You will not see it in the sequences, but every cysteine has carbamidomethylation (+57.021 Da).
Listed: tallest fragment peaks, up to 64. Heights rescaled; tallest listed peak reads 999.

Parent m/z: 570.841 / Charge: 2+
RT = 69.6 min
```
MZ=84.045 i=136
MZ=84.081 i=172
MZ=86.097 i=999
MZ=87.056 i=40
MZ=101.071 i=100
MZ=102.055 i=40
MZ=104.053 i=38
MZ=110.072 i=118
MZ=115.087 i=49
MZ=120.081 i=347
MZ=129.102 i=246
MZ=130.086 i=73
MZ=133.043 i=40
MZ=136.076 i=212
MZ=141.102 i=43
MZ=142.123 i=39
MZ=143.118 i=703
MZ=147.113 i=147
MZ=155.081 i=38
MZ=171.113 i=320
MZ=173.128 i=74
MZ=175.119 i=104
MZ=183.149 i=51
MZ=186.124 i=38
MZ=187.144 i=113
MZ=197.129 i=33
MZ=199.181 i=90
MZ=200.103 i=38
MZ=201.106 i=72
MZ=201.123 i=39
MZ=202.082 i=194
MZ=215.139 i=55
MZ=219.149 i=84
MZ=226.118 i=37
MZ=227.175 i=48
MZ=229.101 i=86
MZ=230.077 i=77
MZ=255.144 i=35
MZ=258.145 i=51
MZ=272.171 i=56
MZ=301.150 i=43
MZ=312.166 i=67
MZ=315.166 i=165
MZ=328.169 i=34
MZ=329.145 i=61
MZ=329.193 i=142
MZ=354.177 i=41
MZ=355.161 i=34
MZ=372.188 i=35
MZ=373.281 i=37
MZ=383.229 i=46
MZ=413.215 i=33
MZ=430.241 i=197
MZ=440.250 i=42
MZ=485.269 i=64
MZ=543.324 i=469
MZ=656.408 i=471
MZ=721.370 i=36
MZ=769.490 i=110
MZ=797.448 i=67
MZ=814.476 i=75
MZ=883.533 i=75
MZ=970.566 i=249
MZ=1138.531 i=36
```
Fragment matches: 86.10 (imm(L/I)), 143.12 (a2), 656.41 (y6), 543.32 (y5), 171.11 (b2), 970.57 (y9), 430.24 (y4), 202.08 (internal-SN), 315.17 (internal-SNL), 329.19 (y3), 187.14 (internal-LT-CO), 769.49 (y7), 175.12 (y1), 199.18 (internal-LI-CO), 883.53 (y8), 312.17 (y3-NH3), 485.27 (b5), 272.17 (y2), 215.14 (internal-LT), 258.15 (b3), 227.18 (internal-LI), 301.15 (internal-VSN), 354.18 (b4-H2O), 87.06 (imm(N)), 155.08 (internal-GP), 255.14 (y2-NH3), 372.19 (b4), 355.16 (b4-NH3), 197.13 (internal-LT-H2O), 413.22 (y4-NH3)
Sequence: AVSNLILTGPR
ID confidence: very strong, 99%
Modified residues: none; Elemental formula: C50H89N15O15; Calculated mass: 1139.6663 Da; Explained intensity: 64%; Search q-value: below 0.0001; Taxon: Dicentrarchus labrax

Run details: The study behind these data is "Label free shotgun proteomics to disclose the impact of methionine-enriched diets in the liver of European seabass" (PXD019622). The analysed material came from Dicentrarchus labrax. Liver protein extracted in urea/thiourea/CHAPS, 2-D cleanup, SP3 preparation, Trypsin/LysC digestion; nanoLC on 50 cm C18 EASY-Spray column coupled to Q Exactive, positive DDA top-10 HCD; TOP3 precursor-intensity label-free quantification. The sample: material: liver; time: 85 days of feeding. Peptides were generated by digestion with trypsin. Mass spectrometer: Q Exactive.